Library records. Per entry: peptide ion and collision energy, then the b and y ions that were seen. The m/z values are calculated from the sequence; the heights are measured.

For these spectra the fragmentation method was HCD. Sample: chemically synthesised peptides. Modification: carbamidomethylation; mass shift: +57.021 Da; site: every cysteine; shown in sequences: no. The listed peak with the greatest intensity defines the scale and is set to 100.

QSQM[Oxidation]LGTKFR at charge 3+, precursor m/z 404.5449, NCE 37
175.1190 48 y1
216.0979 15 b2
225.6448 5 y3++
276.1686 10 y4++
304.6794 26 y5++
322.1874 67 y2
344.1565 3 b3
361.2214 14 y6++
434.7391 4 y7++
450.2823 47 y3
498.7684 1 y8++
542.2844 1 y9++
551.3300 36 y4
608.3515 100 y5
721.4355 32 y6
868.4709 2 y7

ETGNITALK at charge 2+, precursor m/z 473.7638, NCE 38
147.1128 100 y1
260.1969 45 y2
288.1190 7 b3
331.2340 31 y3
432.2816 58 y4
545.3657 30 y5
659.4086 9 y6
716.4301 25 y7

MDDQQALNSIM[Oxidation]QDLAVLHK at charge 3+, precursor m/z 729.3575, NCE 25
147.1128 30 y1
247.0747 46 b2
362.1017 15 b3
397.2558 18 y3
490.1602 21 b4
535.7868 48 y9++
567.3613 20 y5
618.2188 26 b5
692.8663 69 y12++
749.4083 46 y13++
784.9269 100 y14++
795.4723 18 y7
802.3400 18 b7
848.9562 46 y15++
912.9855 20 y16++
923.5309 21 y8
970.4990 45 y17++
1003.4149 16 b9
1020.4799 16 b18++
1028.0125 23 y18++
1070.5663 48 y9

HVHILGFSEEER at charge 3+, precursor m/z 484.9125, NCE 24
175.1190 6 y1
237.1346 3 b2
244.1424 24 b4++
300.6844 42 b5++
304.1616 12 y2
325.1430 13 y5++
329.1952 40 b6++
374.1935 41 b3
398.6772 15 y6++
402.7294 23 b7++
427.1880 5 y7++
433.2041 20 y3
446.2454 16 b8++
483.7300 16 y8++
487.2776 64 b4
510.7667 9 b9++
540.2720 4 y9++
562.2467 29 y4
575.2880 7 b10++
600.3616 9 b5
639.8093 2 b11++
649.2787 75 y5
657.3831 27 b6
796.3472 18 y6
804.4515 7 b7
853.3687 100 y7
966.4527 12 y8

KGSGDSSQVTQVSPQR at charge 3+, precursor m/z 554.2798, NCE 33
175.1190 13 y1
186.1237 2 b2
200.6188 9 y3++
244.1348 4 y4++
293.6690 1 y5++
303.1775 3 y2
357.6983 2 y6++
374.1670 9 b8++
400.2303 36 y3
408.2221 4 y7++
423.7012 4 b9++
445.2041 5 b5
474.2251 26 b10++
487.2623 100 y4
532.2361 10 b6
538.2543 4 b11++
586.3307 84 y5
587.7886 3 b12++
619.2682 15 b7
714.3893 59 y6
747.3268 78 b8
815.4370 50 y7
846.3952 37 b9
914.5054 8 y8
947.4429 9 b10
1075.5015 12 b11

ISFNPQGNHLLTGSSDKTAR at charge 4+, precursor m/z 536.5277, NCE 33
175.1190 6 y1
201.1234 23 b2
238.1530 3 y4++
246.1561 2 y2
295.6665 1 y5++
339.1825 2 y6++
347.2037 8 y3
382.6985 4 y7++
411.2092 6 y8++
429.2335 1 y12+++
461.7331 12 y9++
462.2347 7 b4
475.2987 14 y4
486.2549 3 y14+++
518.2751 8 y10++
561.2921 80 y16+++
574.8171 4 y11++
590.3256 6 y5
599.3064 9 y17+++
599.6357 8 b17+++
643.3466 7 y12++
648.3292 5 y18+++
677.3577 8 y6
700.3680 3 y13++
728.8788 31 y14++
744.3675 1 b7
764.3897 7 y7
792.9081 12 y15++
821.4112 27 y8
841.4344 100 y16++
898.4559 15 y17++
898.9500 14 b17++
922.4589 42 y9
1035.5430 25 y10
1148.6270 6 y11
1285.6859 3 y12
1456.7502 1 y14

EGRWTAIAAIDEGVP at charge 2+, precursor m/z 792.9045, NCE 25
116.0706 37 y1
215.1390 4 y2
443.2325 5 b8++
478.7511 22 b9++
535.2931 21 b10++
592.8066 31 b11++
657.3279 35 b12++
685.8386 100 b13++
699.8724 4 y13++
701.3365 7 b6
735.3728 27 b14++
814.4206 25 b7
885.4577 20 b8
956.4948 33 b9
1069.5789 42 b10
1184.6058 7 b11
1313.6484 5 b12
1370.6699 30 b13
1469.7383 29 b14

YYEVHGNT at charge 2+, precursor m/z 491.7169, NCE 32
120.0655 14 y1
234.1084 2 y2
327.1339 24 b2
346.6556 1 b5++
375.1663 1 b6++
410.1852 13 y7++
428.1888 100 y4
456.1765 7 b3
527.2573 32 y5
555.2449 5 b4
656.2998 63 y6
692.3038 2 b5
749.3253 3 b6
819.3632 53 y7
863.3682 2 b7

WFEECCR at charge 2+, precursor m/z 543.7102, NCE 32
175.1190 15 y1
334.1550 6 b2
335.1496 9 y2
495.1802 25 y3
624.2228 40 y4
753.2654 100 y5
900.3339 76 y6

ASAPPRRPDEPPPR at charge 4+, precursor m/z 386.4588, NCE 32
159.0764 16 b2
175.1190 38 y1
272.1717 49 y2
369.2245 10 y3
438.5739 18 y11+++
462.2530 54 y12+++
466.2773 56 y4
491.2637 100 y13+++
595.3198 15 y5
657.3573 9 y11++

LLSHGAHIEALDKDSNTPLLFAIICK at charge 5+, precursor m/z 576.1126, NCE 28
147.1128 18 y1
227.1754 34 b2
307.1435 40 y2
376.2122 19 y6++
415.2376 16 b8++
420.2275 73 y3
533.3116 80 y4
571.8195 41 b11++
601.6392 40 b17+++
604.3487 100 y5
629.3329 24 b12++
633.9902 29 b18+++
671.6848 69 b19+++
709.3795 21 b20+++
750.8939 29 b14++
751.4171 71 y6
758.4023 47 b21+++
901.9552 28 b17++
1007.0236 40 b19++

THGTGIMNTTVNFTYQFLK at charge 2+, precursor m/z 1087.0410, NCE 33
147.1128 21 y1
239.1139 100 b2
260.1969 20 y2
296.1353 26 b3
397.1830 15 b4
407.2653 21 y3
454.2045 16 b5
535.3239 15 y4
567.2885 33 b6
687.8271 5 b13++
698.3872 18 y5
799.4349 17 y6
812.3719 13 b8
913.4196 10 b9
946.5033 10 y7
1014.4673 4 b10
1060.5463 20 y8
1113.5358 11 b11
1159.6146 5 y9
1227.5786 4 b12
1260.6624 5 y10
1361.7100 4 y11
1475.7529 4 y12
1606.7933 4 y13

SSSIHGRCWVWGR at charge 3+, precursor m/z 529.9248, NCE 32
175.0713 9 b2
175.1190 12 y1
232.1404 3 y2
262.1034 4 b3
418.2197 12 y3
510.2532 3 y7++
517.2881 7 y4
536.2431 3 b9++
538.7640 59 y8++
585.7773 2 b10++
607.2935 100 y9++
663.8354 29 y10++
678.8170 2 b11++
703.3674 4 y5
707.3515 54 y11++
750.8675 12 y12++
863.3981 3 y6

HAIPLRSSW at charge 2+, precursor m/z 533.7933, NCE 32
205.0972 4 y1
209.1033 76 b2
292.1292 1 y2
322.1874 25 b3
344.7163 1 b6++
373.2032 1 y6++
431.7483 3 b8++
532.3242 1 b5
535.2623 1 y4
648.3464 1 y5
745.3992 100 y6
858.4832 58 y7
862.4894 1 b8
929.5203 46 y8